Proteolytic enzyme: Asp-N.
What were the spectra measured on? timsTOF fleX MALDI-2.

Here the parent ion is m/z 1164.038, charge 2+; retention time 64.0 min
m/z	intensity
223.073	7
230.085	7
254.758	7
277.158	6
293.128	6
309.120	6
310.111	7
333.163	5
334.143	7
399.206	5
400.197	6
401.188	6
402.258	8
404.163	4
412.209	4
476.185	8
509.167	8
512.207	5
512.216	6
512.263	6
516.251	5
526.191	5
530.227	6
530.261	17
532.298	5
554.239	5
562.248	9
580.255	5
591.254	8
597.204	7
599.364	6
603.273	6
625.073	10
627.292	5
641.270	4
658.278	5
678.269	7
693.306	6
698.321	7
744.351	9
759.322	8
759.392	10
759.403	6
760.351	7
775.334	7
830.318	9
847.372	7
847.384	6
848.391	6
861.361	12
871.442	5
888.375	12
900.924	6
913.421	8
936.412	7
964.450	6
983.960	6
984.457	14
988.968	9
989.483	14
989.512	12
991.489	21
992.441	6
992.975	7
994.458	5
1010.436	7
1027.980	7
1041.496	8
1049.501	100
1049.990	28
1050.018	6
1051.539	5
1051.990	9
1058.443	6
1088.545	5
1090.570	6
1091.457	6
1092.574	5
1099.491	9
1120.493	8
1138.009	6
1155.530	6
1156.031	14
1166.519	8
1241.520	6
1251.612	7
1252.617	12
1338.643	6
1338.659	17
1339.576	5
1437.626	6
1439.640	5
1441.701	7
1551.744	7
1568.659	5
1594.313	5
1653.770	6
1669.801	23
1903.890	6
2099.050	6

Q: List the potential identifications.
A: DNPPSFTETSYVTEVEENRI (99%)

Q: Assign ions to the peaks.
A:
1049.501: y18²⁺
1669.801: y14
530.261: internal PPSFT
1338.659: y11
1156.031: prec-NH3²⁺ iso1
989.483: y8
888.375: b8
562.248: internal PSFTE
759.322: b7
1251.612: y10
1551.744: y13-NH3
759.403: y6
1155.530: prec-NH3²⁺
309.120: b3-H2O
1058.443: b10-H2O
1903.890: y16
658.278: b6
1088.545: y9
1439.640: b13
1568.659: b14

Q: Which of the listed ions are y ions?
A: y6, y8, y9, y10, y11, y14, y16 and y18.

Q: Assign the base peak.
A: That peak, m/z 1049.501, is y18²⁺: the last 18 residues (PPSFTETSYVTEVEENRI), charge 2+.

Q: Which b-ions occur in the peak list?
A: b6, b7, b8, b13 and b14.